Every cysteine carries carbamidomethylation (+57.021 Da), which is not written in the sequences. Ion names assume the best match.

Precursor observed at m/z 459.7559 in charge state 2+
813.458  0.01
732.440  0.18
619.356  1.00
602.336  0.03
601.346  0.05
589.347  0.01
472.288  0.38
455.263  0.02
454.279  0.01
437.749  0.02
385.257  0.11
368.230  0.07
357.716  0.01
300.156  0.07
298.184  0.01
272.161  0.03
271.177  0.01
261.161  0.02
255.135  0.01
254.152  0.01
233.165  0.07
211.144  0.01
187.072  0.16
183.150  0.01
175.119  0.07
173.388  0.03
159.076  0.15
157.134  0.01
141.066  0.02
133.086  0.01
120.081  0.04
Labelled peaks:
175.119 y1+ +R
385.257 y3+ +PI
472.288 y4+ +S
619.356 y5+ +F
732.440 y6+ +I
187.072 b2+ +DA
300.156 b3+ +I
271.177 y2-NH3+
368.230 y3-NH3+
454.279 y4-H2O+
455.263 y4-NH3+
601.346 y5-H2O+
357.716 y6-H2O++
159.076 a2+
272.161 a3+
183.150 int. PI-CO
211.144 int. PI
233.165 int. IF-CO
261.161 int. IF
120.081 immonium F
Best hit: DAIFSPIR
Conf.: confident
Mods: none | Molecular formula: C42H67N11O12 | Theoretical neutral mass: 917.4971 Da | Mass error: +0.2 ppm | Intensity explained: 93% | Bond coverage: 5 of 7 | Source protein: DNA-directed RNA polymerase subunit alpha (rpoA, A0A0D8FWV2) | Taxon: Ferrimicrobium acidiphilum | Order not shown by the fragments: D1-A2, P6-I7

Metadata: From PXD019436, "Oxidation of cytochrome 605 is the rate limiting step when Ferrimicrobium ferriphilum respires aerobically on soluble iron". Source organism: Ferrimicrobium acidiphilum DSM 19497. Conditions of this sample: run type: fraction series; strain: DSM 19497; material: cells; fraction: basic reverse phase fraction 09. Digestion protease: trypsin. Fragmentation: HCD; instrument: Orbitrap Fusion.